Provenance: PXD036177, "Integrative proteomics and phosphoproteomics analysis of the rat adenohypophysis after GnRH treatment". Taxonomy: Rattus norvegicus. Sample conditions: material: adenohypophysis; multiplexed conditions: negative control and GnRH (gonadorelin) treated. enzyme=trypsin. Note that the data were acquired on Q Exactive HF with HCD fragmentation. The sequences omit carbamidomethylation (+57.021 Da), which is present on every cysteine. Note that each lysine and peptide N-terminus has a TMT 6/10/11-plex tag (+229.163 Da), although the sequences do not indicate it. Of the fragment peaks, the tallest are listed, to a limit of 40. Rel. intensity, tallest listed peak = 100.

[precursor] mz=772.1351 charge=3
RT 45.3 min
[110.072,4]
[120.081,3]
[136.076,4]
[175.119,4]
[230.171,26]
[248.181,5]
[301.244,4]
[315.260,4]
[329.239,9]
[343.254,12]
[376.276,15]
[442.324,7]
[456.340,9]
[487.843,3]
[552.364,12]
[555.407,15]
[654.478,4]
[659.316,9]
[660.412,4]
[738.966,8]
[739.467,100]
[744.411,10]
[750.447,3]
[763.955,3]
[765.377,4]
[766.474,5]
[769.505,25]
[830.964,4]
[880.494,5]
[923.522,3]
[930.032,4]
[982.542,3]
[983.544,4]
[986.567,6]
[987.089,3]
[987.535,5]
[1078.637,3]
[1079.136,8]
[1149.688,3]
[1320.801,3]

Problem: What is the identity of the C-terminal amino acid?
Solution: K, lysine.

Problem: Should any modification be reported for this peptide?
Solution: No modification to report.

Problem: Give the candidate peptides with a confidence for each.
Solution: LLVVDPETDEQLKK
Match probability: 0.99
Other candidates: n/a

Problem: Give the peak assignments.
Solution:
mz,ion
376.276,y1 +K
487.843,y4^2+ +QLK
552.364,y5^2+ +E
830.964,y10^2+
880.494,y11^2+ +V
930.032,y12^2+ +V
986.567,y13^2+ +L
343.254,b1 +L
456.340,b2 +L
555.407,b3 +V
654.478,b4 +V
769.505,b5 +D
1078.637,b8-18
315.260,a1
230.171,whole tag